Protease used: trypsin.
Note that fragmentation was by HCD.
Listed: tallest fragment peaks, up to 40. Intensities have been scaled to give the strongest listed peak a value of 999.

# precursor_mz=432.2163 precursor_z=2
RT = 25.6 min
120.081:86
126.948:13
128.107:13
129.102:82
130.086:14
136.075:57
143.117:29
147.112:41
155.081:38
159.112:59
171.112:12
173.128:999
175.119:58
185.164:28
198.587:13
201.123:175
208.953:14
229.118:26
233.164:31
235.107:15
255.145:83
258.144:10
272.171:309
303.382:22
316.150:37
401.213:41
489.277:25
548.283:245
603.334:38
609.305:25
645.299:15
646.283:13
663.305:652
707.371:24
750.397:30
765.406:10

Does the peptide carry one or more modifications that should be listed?
No.

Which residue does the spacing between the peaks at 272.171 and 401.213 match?
The match is glutamate (E): gap 129.042, residue mass 129.043.

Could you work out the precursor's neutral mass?
862.418 Da, calculated as (m/z − 1.00728) × 2.

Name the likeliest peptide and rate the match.
SLDFEPR [99%]

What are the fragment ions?
imm F = 120.081, a2 = 173.128, y1 = 175.119, b2 = 201.123, int LD = 229.118, y2-NH3 = 255.145, y2 = 272.171, b3 = 316.150, y3 = 401.213, y4 = 548.283, y5-H2O = 645.299, y5-NH3 = 646.283, y5 = 663.305